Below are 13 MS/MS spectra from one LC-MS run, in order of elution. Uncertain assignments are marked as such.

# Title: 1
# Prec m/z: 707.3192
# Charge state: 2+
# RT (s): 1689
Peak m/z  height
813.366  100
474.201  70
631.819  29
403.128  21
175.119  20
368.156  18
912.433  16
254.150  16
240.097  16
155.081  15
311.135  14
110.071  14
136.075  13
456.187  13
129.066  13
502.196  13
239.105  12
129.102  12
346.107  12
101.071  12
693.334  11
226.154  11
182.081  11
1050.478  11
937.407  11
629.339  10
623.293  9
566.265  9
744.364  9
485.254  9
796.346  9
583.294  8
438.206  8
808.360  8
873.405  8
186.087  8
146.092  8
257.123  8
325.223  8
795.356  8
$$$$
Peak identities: 813.37 = y7; 912.43 = y8 +V; 583.29 = y11 2+ +PGV; 631.82 = y12 2+ +P; 346.11 = b3 +C[Trioxidation]PP; 403.13 = b4 +G; 502.20 = b5 +V; 129.10 = y1-H2O; 795.36 = y7-H2O; 796.35 = y7-NH3; 474.20 = a5; 254.15 = int(PGV); 110.07 = immonium H
Match: C[Trioxidation]PPGVVPAC[Carbamidomethyl]HNSK
ID confidence: very likely, 90%

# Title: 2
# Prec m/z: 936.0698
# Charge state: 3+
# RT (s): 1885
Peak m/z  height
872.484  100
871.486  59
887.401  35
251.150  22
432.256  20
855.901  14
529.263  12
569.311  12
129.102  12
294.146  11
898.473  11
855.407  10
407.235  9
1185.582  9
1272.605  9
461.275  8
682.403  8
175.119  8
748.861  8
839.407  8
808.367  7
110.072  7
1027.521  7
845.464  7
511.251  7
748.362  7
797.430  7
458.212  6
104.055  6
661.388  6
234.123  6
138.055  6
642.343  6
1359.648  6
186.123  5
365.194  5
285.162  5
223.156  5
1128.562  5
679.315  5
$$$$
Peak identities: 175.12 = y1 +R; 432.26 = y4 +GSL; 569.31 = y5 +H; 285.16 = y5 2+; 682.40 = y6 +L; 797.43 = y7 +D; 898.47 = y8 +T; 1027.52 = y9 +E; 1128.56 = y10 +T; 1185.58 = y11 +G; 1272.61 = y12 +S; 1359.65 = y13 +S; 251.15 = b2 +LH; 365.19 = b3 +N; 679.32 = b6 +ENA; 808.37 = b7 +E; 223.16 = a2; 104.06 = immonium M; 110.07 = immonium H
Match: LHNENAEM[Oxidation]DSDSSSSGTETDLHGSLR with an M+1 precursor
ID confidence: near certain, 99%

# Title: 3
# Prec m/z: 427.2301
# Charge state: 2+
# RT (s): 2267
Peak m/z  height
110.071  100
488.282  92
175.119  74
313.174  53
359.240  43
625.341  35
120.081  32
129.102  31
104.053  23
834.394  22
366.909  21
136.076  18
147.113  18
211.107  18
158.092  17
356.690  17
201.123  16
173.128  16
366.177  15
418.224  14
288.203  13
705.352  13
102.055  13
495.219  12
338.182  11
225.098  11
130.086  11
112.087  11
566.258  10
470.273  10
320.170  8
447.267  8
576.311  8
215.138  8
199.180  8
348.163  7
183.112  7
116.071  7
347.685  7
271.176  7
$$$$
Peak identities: 175.12 = y1 +R; 288.20 = y2 +L; 359.24 = y3 +A; 488.28 = y4 +E; 625.34 = y5 +H; 313.17 = y5 2+; 356.69 = y6 2+ +S; 366.18 = b3 +[Formyl]-LSH; 495.22 = b4 +E; 566.26 = b5 +A; 158.09 = y1-NH3; 271.18 = y2-NH3; 470.27 = y4-H2O; 347.69 = y6-H2O 2+; 211.11 = b2-H2O; 348.16 = b3-H2O; 201.12 = a2; 338.18 = a3; 418.22 = p-H2O 2+; 225.10 = int(SH); 102.06 = immonium E; 110.07 = immonium H; 112.09 = immonium R-NH3
Match: [Formyl]-LSHEALR
ID confidence: very likely, 90%

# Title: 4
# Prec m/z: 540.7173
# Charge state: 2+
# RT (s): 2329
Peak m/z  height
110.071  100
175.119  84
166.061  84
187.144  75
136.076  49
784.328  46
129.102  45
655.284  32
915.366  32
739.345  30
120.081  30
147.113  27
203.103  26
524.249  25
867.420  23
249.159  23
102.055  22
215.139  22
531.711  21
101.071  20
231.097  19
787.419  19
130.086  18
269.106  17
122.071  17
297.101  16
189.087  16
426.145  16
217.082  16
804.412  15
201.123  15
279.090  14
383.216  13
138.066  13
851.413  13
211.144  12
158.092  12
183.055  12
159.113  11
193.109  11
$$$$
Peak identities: 175.12 = y1 +R; 524.25 = y4 +YAD; 655.28 = y5 +M; 784.33 = y6 +E; 915.37 = y7 +M; 166.06 = b1 +[Formyl]-H; 297.10 = b2 +M; 426.15 = b3 +E; 158.09 = y1-NH3; 279.09 = b2-H2O; 138.07 = a1; 269.11 = a2; 531.71 = p-H2O 2+; 102.06 = immonium E; 110.07 = immonium H; 136.08 = immonium Y
Match: [Formyl]-HMEMYADR
ID confidence: very likely, 90%

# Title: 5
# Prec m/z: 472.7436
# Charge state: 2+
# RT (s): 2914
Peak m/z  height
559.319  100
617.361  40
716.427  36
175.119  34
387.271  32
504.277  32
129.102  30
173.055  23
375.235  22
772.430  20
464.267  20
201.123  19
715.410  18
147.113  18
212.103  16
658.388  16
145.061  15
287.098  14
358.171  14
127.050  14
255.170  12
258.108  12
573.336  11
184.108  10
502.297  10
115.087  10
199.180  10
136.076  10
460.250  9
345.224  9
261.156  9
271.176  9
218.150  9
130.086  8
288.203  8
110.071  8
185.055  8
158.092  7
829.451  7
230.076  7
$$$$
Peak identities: 175.12 = y1 +R; 288.20 = y2 +L; 387.27 = y3 +V; 502.30 = y4 +D; 559.32 = y5 +G; 658.39 = y6 +V; 715.41 = y7 +G; 772.43 = y8 +G; 829.45 = y9 +G; 173.06 = b2 +[Formyl]-SG; 230.08 = b3 +G; 287.10 = b4 +G; 158.09 = y1-NH3; 271.18 = y2-NH3; 145.06 = a2
Match: [Formyl]-SGGGVGDVLR
ID confidence: very likely, 85%
Could also be: something unlisted (long shot, 15%)

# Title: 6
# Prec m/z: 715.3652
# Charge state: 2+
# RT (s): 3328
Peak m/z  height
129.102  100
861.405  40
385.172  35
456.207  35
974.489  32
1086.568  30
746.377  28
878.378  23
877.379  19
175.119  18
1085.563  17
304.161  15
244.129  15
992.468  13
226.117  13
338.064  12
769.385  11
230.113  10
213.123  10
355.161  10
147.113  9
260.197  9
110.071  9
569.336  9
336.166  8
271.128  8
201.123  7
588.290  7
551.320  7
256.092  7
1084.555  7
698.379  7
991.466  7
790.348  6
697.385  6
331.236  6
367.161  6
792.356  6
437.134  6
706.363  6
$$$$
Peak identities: 175.12 = y1 +R; 746.38 = y7; 861.41 = y8 +D; 974.49 = y9 +L; 213.12 = b2 +[Formyl]-AL; 569.34 = b5 +DKL; 1084.56 = b10; 1085.56 = y10-NH3; 551.32 = b5-H2O; 706.36 = p-H2O 2+
Match: [Formyl]-ALDKLDGTEINGR
ID confidence: very likely, 85%
Could also be: something unlisted (long shot, 15%)

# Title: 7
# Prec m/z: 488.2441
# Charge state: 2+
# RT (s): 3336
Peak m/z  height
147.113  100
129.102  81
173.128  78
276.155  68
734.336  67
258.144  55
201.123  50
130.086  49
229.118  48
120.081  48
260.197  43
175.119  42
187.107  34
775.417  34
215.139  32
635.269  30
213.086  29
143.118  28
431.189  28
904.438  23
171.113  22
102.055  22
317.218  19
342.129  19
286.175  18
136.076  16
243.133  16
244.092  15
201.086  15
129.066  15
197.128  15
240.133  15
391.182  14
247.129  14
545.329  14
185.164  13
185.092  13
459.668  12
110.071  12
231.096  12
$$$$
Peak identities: 147.11 = y1 +K; 276.16 = y2 +E; 635.27 = y5 +D[Dehydrated]DF; 734.34 = y6 +V; 904.44 = y8 +GL; 129.07 = b2 +AG; 129.10 = y1-H2O; 130.09 = y1-NH3; 258.14 = y2-H2O; 102.06 = immonium E; 120.08 = immonium F
Match: AGLVD[Dehydrated]DFEK
ID confidence: long shot, 35%
Could also be: AGLVDD[Dehydrated]FEK (long shot, 35%); AGLVDDFE[Dehydrated]K (long shot, 20%)
The fragments leave the site open.

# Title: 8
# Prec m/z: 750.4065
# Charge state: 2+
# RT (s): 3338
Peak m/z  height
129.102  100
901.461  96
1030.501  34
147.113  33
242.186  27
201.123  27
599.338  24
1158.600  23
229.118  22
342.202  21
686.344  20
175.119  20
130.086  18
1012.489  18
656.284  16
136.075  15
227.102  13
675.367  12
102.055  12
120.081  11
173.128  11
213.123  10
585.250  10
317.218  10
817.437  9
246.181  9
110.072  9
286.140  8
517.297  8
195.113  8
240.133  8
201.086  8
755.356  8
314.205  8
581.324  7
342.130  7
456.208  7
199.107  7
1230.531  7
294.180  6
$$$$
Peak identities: 147.11 = y1 +K; 246.18 = y2 +V; 317.22 = y3 +A; 517.30 = y5 +AE; 675.37 = y7 +SA; 901.46 = y9 +PE; 1030.50 = y10 +E; 1158.60 = y11 +K; 229.12 = b2 +[Formyl]-SI; 342.20 = b3 +I; 599.34 = b5 +KE; 129.10 = y1-H2O; 130.09 = y1-NH3; 1012.49 = y10-H2O; 581.32 = b5-H2O; 201.12 = a2; 314.21 = a3; 199.11 = int(EP-CO); 201.09 = int(AE); 227.10 = int(EP); 242.19 = int(IK); 456.21 = int(PESAA); 585.25 = int(PESAAE); 102.06 = immonium E
Match: [Formyl]-SIIKEPESAAEAVK
ID confidence: very likely, 85%
Could also be: something unlisted (long shot, 15%)

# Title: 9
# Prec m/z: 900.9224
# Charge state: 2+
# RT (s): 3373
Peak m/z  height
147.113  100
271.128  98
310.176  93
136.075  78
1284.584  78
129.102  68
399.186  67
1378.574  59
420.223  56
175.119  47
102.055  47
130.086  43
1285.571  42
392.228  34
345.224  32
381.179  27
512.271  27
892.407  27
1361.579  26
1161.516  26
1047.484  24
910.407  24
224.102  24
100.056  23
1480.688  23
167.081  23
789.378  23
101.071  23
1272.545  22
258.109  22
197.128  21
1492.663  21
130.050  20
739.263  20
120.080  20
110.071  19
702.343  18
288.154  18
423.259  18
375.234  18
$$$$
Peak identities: 147.11 = y1 +K; 310.18 = y2 +Y; 423.26 = y3 +I; 910.41 = y7; 1047.48 = y8 +H; 1161.52 = y9 +N; 271.13 = b2 +[Formyl]-IE; 399.19 = b3 +Q; 512.27 = b4 +L; 1378.57 = b11; 129.10 = y1-H2O; 130.09 = y1-NH3; 1272.55 = y10-NH3; 381.18 = b3-H2O; 892.41 = p-NH3 2+; 258.11 = int(EQ); 101.07 = immonium Q; 102.06 = immonium E; 110.07 = immonium H; 136.08 = immonium Y
Match: [Formyl]-IEQLQNHENEDIYK
ID confidence: very likely, 90%

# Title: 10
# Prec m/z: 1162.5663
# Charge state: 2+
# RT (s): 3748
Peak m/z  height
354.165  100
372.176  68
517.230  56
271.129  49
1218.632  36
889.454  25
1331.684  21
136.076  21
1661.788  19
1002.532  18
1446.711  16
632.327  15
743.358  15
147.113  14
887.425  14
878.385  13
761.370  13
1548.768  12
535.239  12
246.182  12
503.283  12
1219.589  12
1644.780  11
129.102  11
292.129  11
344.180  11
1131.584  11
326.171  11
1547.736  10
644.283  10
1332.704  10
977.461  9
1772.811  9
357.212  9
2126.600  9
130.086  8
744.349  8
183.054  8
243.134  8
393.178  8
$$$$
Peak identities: 147.11 = y1 +K; 246.18 = y2 +V; 503.28 = y4 +EQ; 632.33 = y5 +E; 761.37 = y6 +E; 889.45 = y7 +K; 1002.53 = y8 +I; 1131.58 = y9 +E; 1218.63 = y10 +S; 1331.68 = y11 +L; 1446.71 = y12 +D; 271.13 = b2 +[Formyl]-EL; 372.18 = b3 +T; 535.24 = b4 +Y; 878.39 = b7 +QNT; 129.10 = y1-H2O; 130.09 = y1-NH3; 357.21 = y3-NH3; 743.36 = y6-H2O; 744.35 = y6-NH3; 1644.78 = y14-NH3; 354.17 = b3-H2O; 517.23 = b4-H2O; 243.13 = a2; 344.18 = a3; 292.13 = int(YQ); 393.18 = int(TYQ); 136.08 = immonium Y
Match: [Formyl]-ELTYQNTDLSEIKEEEQVK
ID confidence: very likely, 90%

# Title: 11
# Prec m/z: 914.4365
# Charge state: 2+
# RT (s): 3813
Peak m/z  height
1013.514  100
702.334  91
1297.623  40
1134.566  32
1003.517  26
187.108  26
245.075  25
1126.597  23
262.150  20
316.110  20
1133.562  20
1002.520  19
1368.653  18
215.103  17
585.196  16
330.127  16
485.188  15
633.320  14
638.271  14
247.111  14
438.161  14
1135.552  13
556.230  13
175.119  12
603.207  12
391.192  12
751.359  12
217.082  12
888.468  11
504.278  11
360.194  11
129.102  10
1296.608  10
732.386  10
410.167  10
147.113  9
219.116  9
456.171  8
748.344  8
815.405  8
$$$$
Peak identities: 147.11 = y1 +K; 702.33 = y6; 1013.51 = y9 +PTI; 1126.60 = y10 +L; 456.17 = b5; 603.21 = b6 +M[Oxidation]; 129.10 = y1-H2O; 438.16 = b5-H2O; 585.20 = b6-H2O; 751.36 = b8-CH4SO; 330.13 = int(EEA); 360.19 = int(M[Oxidation]VL); 485.19 = int(PEEE)
Match: D[Dehydrated]GDSVM[Oxidation]VLPTIPEEEAK
ID confidence: long shot, 15%
Could also be: DGD[Dehydrated]SVM[Oxidation]VLPTIPEEEAK (long shot, 15%); DGDS[Dehydrated]VM[Oxidation]VLPTIPEEEAK (long shot, 5%); something unlisted (likely, 65%)
The fragments leave the site open.

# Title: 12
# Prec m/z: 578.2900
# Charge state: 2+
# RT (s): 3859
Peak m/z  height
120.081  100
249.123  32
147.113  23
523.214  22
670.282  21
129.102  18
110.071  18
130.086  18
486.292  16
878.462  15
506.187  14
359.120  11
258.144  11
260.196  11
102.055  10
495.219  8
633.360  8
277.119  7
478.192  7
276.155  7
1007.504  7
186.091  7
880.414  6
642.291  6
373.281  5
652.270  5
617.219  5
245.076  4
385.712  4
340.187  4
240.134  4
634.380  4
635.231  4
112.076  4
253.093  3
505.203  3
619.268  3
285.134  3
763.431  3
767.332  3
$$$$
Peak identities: 147.11 = y1 +K; 276.16 = y2 +E; 486.29 = y4 +PL; 633.36 = y5 +F; 385.71 = y6 2+ +H; 523.21 = b4; 670.28 = b5 +F; 767.33 = b6 +P; 880.41 = b7 +L; 129.10 = y1-H2O; 130.09 = y1-NH3; 258.14 = y2-H2O; 505.20 = b4-H2O; 652.27 = b5-H2O; 495.22 = a4; 642.29 = a5; 253.09 = int(DH); 285.13 = int(HF); 340.19 = int(PLE); 102.06 = immonium E; 110.07 = immonium H; 120.08 = immonium F
Match: [Formyl]-ELDHFPLEK
ID confidence: very likely, 85%
Could also be: something unlisted (long shot, 15%)

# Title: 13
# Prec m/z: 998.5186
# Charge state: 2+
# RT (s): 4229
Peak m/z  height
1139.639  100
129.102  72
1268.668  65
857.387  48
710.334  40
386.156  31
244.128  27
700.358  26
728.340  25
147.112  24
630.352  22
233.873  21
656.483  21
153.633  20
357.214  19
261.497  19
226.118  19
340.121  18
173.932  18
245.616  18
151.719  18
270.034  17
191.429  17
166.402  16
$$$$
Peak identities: 147.11 = y1 +K; 630.35 = y6; 1139.64 = y11; 1268.67 = y12 +E; 386.16 = b3 +[Formyl]-EDL; 728.34 = b6 +DKV; 857.39 = b7 +E; 129.10 = y1-H2O; 710.33 = b6-H2O; 244.13 = int(DK); 357.21 = int(LDK)
Match: [Formyl]-EDLDKVEPAVIEAQNAVK
ID confidence: toss-up, 40%
Could also be: something unlisted (toss-up, 60%)

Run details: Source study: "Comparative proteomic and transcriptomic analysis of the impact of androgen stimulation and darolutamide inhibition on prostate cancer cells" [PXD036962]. Taxonomy: Homo sapiens. Experimental condition: strain: VCaP; material: prostate cancer cell line. Digestion protease: trypsin. The spectra come from Q Exactive Plus, and fragmentation was by HCD.